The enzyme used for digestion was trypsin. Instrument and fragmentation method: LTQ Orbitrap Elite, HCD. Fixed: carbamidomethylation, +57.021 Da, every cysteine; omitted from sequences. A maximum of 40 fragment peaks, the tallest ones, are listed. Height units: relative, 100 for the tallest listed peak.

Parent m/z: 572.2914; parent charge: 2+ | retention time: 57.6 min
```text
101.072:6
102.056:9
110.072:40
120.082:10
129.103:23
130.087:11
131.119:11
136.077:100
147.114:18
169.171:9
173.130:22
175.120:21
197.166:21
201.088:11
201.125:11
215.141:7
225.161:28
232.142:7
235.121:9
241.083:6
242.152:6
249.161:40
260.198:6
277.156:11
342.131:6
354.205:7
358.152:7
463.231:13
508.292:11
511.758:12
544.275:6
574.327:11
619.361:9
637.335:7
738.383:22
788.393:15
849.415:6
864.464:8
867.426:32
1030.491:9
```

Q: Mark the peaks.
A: 175.120 -> y1, 232.142 -> y2, 508.292 -> y4, 637.335 -> y5, 738.383 -> y6, 867.426 -> y7, 1030.491 -> y8, 277.156 -> b2, 849.415 -> y7-18, 249.161 -> a2, 102.056 -> imm E, 136.077 -> imm Y

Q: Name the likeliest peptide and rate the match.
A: {"LYETEYIGR": "secure, 99%"}